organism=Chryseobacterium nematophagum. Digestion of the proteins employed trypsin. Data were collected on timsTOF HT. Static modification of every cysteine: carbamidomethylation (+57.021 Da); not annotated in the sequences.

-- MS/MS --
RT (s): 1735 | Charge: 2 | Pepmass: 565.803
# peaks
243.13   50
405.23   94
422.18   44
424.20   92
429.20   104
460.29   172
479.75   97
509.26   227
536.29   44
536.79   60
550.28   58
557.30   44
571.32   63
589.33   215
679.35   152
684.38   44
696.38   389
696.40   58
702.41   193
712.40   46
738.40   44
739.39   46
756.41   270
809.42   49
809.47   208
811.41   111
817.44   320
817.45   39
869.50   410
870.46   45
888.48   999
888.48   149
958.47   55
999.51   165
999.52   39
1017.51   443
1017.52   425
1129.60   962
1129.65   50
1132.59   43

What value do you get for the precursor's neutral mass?
It comes to 1129.591 Da, via (m/z − 1.00728) × 2.

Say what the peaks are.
{"460.29": "y4+", "589.33": "y5+", "702.41": "y6+", "817.44": "y7+", "888.48": "y8+", "1017.52": "y9+", "509.26": "y9++", "243.13": "b2+", "429.20": "b4+", "571.32": "y5-H2O+", "870.46": "y8-H2O+", "999.51": "y9-H2O+"}

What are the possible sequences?
IEADIEGQKK
Posterior probability: 99%

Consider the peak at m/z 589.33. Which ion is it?
The peak at m/z 589.33 is assigned to y5+, which represents the last 5 residues (EGQKK), charge 1+.